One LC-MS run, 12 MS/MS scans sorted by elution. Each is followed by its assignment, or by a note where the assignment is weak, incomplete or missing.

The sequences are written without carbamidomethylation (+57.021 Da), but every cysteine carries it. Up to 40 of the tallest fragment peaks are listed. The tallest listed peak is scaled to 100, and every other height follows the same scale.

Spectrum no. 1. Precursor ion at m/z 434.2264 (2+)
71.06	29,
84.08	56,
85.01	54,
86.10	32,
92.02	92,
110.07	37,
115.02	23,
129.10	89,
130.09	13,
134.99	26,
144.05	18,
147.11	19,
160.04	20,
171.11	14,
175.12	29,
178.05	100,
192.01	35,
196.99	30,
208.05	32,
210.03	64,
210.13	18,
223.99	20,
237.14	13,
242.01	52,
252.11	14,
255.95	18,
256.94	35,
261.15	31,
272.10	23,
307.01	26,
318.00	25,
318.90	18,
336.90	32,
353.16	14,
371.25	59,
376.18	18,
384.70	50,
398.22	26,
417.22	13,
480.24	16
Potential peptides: {"LEAHQNR": "80%"}
Interpreted peaks: y1 = 175.12; y3 = 417.22; immonium L/I = 86.10; immonium H = 110.07

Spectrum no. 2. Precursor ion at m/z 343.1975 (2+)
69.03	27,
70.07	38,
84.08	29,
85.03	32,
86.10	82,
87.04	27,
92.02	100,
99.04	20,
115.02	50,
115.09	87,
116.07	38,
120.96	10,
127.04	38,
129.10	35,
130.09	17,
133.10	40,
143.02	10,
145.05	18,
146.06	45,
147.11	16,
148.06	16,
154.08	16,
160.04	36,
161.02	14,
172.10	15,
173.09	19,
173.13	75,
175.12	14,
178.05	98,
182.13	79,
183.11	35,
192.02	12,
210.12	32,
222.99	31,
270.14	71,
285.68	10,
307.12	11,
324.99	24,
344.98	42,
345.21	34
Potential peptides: {"TPAAPTK": "75%"}
Interpreted peaks: y1 = 147.11; y3 = 345.21; b3 = 270.14; y1-18 = 129.10; y1-17 = 130.09; immonium P = 70.07; immonium K-17 = 84.08

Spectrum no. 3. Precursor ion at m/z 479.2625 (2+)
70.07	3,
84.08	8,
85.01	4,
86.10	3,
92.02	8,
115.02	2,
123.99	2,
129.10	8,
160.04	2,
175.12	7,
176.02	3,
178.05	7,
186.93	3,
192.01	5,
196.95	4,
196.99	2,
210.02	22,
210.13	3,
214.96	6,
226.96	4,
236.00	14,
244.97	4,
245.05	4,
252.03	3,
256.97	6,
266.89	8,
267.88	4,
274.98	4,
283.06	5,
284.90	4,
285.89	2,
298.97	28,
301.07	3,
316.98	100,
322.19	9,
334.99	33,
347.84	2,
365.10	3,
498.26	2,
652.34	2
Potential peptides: {"KIM[Oxidation]APPER": "90%"}
Monoisotopic mass: 956.5113 Da
Precursor error: -0.9 ppm
Protein match: Capping protein inhibiting regulator of actin like (Cracdl, E9Q3M9)
Residues whose order the peaks leave open: K1-A4, P5-E7
Interpreted peaks: y1 = 175.12; y4 = 498.26; y6-64 = 652.34; immonium P = 70.07; immonium K-17 = 84.08; immonium L/I = 86.10

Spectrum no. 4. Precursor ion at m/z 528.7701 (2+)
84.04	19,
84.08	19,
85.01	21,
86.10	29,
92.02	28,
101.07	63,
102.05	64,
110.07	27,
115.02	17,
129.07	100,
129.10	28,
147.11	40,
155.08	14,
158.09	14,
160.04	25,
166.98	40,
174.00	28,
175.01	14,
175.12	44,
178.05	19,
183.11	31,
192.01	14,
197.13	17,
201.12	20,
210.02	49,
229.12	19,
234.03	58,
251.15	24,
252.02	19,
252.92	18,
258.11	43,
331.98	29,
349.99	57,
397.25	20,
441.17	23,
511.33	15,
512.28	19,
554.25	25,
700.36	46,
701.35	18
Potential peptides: {"GAEVSTDHLK": "99%"}
Monoisotopic mass: 1055.5247 Da
Precursor error: +0.9 ppm
Protein match: Striated muscle-specific serine/threonine-protein kinase (Speg, Q62407)
Location: 1865-1874
Residues whose order the peaks leave open: G1-A2, S5-T6, H8-L9
Interpreted peaks: y1 = 147.11; y3 = 397.25; y4 = 512.28; y6 = 700.36; b2 = 129.07; b3 = 258.11; y1-18 = 129.10; a2 = 101.07; int(STDH) = 441.17; immonium E-18 = 84.04; immonium K-17 = 84.08; immonium L/I = 86.10; immonium E = 102.05; immonium H = 110.07

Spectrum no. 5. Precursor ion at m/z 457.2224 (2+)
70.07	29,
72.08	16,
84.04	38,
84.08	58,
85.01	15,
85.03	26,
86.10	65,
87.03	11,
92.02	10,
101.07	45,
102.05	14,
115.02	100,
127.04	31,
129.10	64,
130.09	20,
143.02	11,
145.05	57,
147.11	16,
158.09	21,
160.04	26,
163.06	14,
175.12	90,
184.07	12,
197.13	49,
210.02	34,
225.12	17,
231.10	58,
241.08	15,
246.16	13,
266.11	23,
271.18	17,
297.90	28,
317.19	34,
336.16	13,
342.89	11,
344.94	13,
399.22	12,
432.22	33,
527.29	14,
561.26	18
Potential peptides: {"[Gln->pyro-Glu]-QLQEDAAR": "99%"}
Monoisotopic mass: 912.4301 Da
Precursor error: +0.2 ppm
Protein match: Spectrin beta chain, non-erythrocytic 1 (Sptbn1, Q62261)
Location: 1862-1869
Residues whose order the peaks leave open: Q1-L2
Interpreted peaks: y1 = 175.12; y2 = 246.16; y3 = 317.19; y4 = 432.22; y5 = 561.26; b2 = 225.12; y1-17 = 158.09; b3-17 = 336.16; a1 = 84.04; a2 = 197.13; immonium L/I = 86.10; immonium Q = 101.07; immonium E = 102.05

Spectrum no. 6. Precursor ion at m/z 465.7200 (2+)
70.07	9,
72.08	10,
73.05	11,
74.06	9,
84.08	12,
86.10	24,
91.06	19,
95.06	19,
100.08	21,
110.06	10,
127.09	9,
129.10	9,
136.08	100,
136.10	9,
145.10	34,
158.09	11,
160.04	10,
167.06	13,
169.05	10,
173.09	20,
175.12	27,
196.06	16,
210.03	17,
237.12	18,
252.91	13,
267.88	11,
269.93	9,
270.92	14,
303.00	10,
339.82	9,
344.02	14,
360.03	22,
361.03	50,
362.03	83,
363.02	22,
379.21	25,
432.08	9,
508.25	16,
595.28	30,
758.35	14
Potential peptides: none found

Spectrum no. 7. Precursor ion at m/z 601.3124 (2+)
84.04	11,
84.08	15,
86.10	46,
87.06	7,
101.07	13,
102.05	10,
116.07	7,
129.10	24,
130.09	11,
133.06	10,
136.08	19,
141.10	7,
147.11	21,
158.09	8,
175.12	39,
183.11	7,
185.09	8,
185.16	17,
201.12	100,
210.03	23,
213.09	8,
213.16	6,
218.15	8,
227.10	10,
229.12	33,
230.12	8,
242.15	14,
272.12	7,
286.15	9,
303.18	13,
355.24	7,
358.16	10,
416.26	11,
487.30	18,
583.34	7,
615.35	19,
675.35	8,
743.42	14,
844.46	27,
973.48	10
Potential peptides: {"DLETQQALQR": "99%"}
Monoisotopic mass: 1200.6099 Da
Precursor error: +0.3 ppm
Residues whose order the peaks leave open: D1-L2
Interpreted peaks: y1 = 175.12; y2 = 303.18; y3 = 416.26; y4 = 487.30; y5 = 615.35; y6 = 743.42; y7 = 844.46; b2 = 229.12; b3 = 358.16; y1-17 = 158.09; y2-17 = 286.15; a2 = 201.12; int(LQ) = 242.15; immonium E-18 = 84.04; immonium L/I = 86.10; immonium Q = 101.07; immonium E = 102.05

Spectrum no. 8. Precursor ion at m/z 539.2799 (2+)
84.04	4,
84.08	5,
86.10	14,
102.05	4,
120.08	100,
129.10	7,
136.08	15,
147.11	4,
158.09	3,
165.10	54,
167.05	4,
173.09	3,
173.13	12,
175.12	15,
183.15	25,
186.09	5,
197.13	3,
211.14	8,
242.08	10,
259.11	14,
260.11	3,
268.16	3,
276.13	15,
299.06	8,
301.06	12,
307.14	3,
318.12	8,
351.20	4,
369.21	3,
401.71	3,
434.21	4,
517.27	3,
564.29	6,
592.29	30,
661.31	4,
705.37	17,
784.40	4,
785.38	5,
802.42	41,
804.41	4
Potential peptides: {"FQPLGTVCR": "99%"}
Monoisotopic mass: 1076.5437 Da
Precursor error: +1.4 ppm
Protein match: Disintegrin and metalloproteinase domain-containing protein 22 (Adam22, Q9R1V6)
Location: 494-502
Residues whose order the peaks leave open: F1-Q2, G5-T6, V7-C8
Interpreted peaks: y1 = 175.12; y3 = 434.21; y5 = 592.29; y6 = 705.37; y7 = 802.42; y7^2 = 401.71; b2 = 276.13; y1-17 = 158.09; y2-17 = 318.12; y7-18 = 784.40; b2-17 = 259.11; int(PL-28) = 183.15; int(PL) = 211.14; int(VC) = 260.11; int(PLG) = 268.16; int(PLGT) = 369.21; immonium Q-17 = 84.04; immonium L/I = 86.10; immonium F = 120.08

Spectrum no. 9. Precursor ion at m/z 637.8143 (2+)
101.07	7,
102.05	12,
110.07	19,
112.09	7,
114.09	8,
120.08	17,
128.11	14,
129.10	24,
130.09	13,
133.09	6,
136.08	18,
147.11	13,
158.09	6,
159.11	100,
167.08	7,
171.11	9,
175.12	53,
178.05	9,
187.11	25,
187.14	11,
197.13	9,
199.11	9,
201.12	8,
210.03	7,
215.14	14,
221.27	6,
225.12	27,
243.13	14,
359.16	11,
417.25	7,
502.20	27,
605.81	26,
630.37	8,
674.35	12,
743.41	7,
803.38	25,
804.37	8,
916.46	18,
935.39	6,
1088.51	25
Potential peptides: {"SVGDIEQELER": "99%"}
Monoisotopic mass: 1273.6150 Da
Precursor error: -0.8 ppm
Residues whose order the peaks leave open: S1-V2, G3-D4, Q7-E8, L9-E10
Interpreted peaks: y1 = 175.12; y3 = 417.25; y5 = 674.35; y6 = 803.38; y7 = 916.46; y9 = 1088.51; b2 = 187.11; b4 = 359.16; y1-17 = 158.09; a2 = 159.11; int(IE-28) = 215.14; int(IE-18) = 225.12; int(IE) = 243.13; immonium Q = 101.07; immonium E = 102.05; immonium R-17 = 112.09

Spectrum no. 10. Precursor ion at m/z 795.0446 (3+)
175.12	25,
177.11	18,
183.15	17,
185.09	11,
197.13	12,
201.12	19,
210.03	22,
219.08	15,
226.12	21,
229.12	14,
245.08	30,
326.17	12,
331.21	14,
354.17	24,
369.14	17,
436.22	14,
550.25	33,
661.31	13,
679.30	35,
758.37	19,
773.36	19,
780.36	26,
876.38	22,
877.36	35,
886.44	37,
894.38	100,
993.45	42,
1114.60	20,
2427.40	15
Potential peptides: {"LPQQGSFQIDEFVNTENSSSR": "90%"}
Monoisotopic mass: 2382.1088 Da
Precursor error: +1.3 ppm
Protein match: Jouberin (Ahi1, Q8K3E5)
Location: 805-825
Residues whose order the peaks leave open: L1-F7, I9-F12
Interpreted peaks: y1 = 175.12; y4 = 436.22; y5 = 550.25; y6 = 679.30; y7 = 780.36; y8 = 894.38; y9 = 993.45; b7 = 758.37; b8 = 886.44; y8-18 = 876.38; y8-17 = 877.36; a2 = 183.15; int(ID-28) = 201.12; int(PQ) = 226.12; int(ID) = 229.12; int(DE) = 245.08

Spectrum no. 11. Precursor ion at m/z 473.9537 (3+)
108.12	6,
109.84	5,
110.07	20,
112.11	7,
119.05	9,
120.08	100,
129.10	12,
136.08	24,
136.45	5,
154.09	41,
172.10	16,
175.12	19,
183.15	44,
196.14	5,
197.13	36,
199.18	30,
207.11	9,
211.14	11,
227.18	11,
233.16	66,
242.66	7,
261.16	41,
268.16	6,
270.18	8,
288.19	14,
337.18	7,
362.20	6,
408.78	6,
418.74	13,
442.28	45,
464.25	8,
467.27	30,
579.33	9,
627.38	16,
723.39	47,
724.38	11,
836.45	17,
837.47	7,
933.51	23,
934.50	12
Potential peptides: {"FLIIPLGSHPVAR": "99%"}
Monoisotopic mass: 1418.8398 Da
Precursor error: -0.4 ppm
Protein match: Phosphofurin acidic cluster sorting protein 2 (Pacs2, Q3V3Q7)
Location: 555-567
Residues whose order the peaks leave open: F1-L2, G7-S8, P10-A12
Interpreted peaks: y1 = 175.12; y4 = 442.28; y5 = 579.33; y7 = 723.39; y7^2 = 362.20; y8^2 = 418.74; y9 = 933.51; y9^2 = 467.27; b2 = 261.16; a2 = 233.16; int(IP-28) = 183.15; int(PV) = 197.13; int(IP) = 211.14; int(LI) = 227.18; int(PLG) = 268.16; immonium H = 110.07; immonium F = 120.08

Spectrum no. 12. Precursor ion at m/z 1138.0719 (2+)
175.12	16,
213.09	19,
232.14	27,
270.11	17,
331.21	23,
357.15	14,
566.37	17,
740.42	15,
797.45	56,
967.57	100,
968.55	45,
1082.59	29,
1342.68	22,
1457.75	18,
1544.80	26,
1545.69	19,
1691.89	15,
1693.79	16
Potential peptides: {"VGPDSQFSDFLDGLGPAQLVGR": "90%"}
Monoisotopic mass: 2274.1281 Da
Precursor error: +0.5 ppm
Protein match: Regulating synaptic membrane exocytosis protein 1 (Rims1, Q99NE5)
Location: 1281-1302
Residues whose order the peaks leave open: V1-Q6, D9-L11, G13-L14, G15-L19
Interpreted peaks: y1 = 175.12; y2 = 232.14; y3 = 331.21; y8 = 797.45; y10 = 967.57; y11 = 1082.59; y14 = 1457.75; y15 = 1544.80; y16 = 1691.89; int(GPD) = 270.11

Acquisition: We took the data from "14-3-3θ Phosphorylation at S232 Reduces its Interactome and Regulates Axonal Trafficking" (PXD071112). Organism: Mus musculus. Experimental condition: material: cerebral cortex; genotype: 14-3-3θ S232A knock-in; sex: male; time: 3 months of age; extract: anti-14-3-3θ immunoprecipitation. Protease for the digest: trypsin. Fragmentation was carried out by HCD, with LTQ Orbitrap Velos as the instrument.